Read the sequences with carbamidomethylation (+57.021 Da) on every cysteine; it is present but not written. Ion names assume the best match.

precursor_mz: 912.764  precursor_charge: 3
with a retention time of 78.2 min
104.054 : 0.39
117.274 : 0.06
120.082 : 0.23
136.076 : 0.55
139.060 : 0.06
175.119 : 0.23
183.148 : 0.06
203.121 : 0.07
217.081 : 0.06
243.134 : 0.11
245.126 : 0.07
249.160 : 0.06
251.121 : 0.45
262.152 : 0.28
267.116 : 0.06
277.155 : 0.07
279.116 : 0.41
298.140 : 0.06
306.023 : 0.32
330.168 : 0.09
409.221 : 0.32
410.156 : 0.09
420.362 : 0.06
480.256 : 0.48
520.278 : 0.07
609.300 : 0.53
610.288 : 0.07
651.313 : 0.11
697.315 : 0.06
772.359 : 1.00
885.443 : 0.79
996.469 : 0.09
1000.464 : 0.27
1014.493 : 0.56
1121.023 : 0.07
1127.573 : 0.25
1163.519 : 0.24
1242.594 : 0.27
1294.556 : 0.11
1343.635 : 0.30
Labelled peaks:
* 175.119 = y1
* 262.152 = y2
* 409.221 = y3
* 480.256 = y4
* 609.300 = y5
* 885.443 = y7
* 1014.493 = y8
* 1127.573 = y9
* 1242.594 = y10
* 1343.635 = y11
* 279.116 = b2
* 410.156 = b3
* 772.359 = b6
* 1000.464 = b8
* 1163.519 = b9
* 1294.556 = b10
* 697.315 = b11 2+
* 245.126 = y2-NH3
* 996.469 = y8-H2O
* 251.121 = a2
* 217.081 = internal TD
* 243.134 = internal LE
* 249.160 = internal LY-CO
* 277.155 = internal LY
* 330.168 = internal TDL
* 520.278 = internal YKDL
* 104.054 = M immonium
* 120.082 = F immonium
* 136.076 = Y immonium
Call: MFMAYKDLYMVTDLELYEAFSR
Certainty: 99%
Chemical formula: C126H186N26O36S3; Theoretical neutral mass: 2735.2685 Da; Matched intensity: 89%; Cleavages seen: 16 of 21; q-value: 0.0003; Protein match: Dihydropyrimidinase (DPYS, Q14117); Location: 160-181; Protein's organism: Homo sapiens; Measured neutral mass: 2735.270 Da

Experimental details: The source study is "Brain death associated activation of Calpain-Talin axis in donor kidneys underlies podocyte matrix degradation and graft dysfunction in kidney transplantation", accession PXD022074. Source species: Homo sapiens. Conditions of this sample: run type: fraction series; material: kidney cortex biopsy, pooled; fraction: gel slice 12. The proteins were cleaved with trypsin. Mass spectrometer: Q Exactive HF.